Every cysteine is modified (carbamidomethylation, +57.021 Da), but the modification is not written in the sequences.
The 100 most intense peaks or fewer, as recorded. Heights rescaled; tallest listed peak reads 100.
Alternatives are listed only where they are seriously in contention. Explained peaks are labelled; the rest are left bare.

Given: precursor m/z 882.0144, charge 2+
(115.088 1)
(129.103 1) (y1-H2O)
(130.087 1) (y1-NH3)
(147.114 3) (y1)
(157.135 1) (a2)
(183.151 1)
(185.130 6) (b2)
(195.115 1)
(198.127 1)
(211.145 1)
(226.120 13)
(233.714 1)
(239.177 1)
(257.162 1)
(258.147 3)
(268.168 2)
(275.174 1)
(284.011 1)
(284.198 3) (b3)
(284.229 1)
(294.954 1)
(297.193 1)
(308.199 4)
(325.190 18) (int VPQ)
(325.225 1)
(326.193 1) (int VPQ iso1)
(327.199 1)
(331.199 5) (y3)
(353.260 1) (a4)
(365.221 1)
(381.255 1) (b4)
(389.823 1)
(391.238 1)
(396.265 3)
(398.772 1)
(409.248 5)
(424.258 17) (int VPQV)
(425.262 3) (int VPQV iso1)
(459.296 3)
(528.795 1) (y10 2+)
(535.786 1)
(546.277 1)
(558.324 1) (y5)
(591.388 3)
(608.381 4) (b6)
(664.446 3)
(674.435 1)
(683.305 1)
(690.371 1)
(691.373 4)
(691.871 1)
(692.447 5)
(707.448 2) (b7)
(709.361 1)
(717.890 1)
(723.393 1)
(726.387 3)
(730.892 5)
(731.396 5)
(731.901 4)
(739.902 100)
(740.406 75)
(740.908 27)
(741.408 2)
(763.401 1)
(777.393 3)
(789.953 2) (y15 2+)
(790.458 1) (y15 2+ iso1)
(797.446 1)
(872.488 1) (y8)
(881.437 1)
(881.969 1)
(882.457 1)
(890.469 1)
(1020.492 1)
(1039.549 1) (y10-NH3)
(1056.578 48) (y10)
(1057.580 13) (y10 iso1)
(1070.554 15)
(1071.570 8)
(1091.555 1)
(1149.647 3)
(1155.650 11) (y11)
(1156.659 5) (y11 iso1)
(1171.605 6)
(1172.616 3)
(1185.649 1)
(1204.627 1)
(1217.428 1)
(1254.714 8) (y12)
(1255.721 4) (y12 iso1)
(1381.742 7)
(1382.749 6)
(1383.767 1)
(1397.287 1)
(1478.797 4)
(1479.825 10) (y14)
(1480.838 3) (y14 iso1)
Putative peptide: ALVPQVVPSSNLNLPSK (confidence 99%)
Mods: none
Molecular formula: C79H135N21O24
Precursor mass error: +8.7 ppm
Source protein: Krueppel-like factor 15 (KLF15, Q9UIH9)
Residues: 261-277
Organism: Homo sapiens
Residues whose order the peaks leave open: A1-L2, P8-S9, S10-L12, N13-L14, P15-S16

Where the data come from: The sample was sourced from Homo sapiens. Fragmentation used: HCD.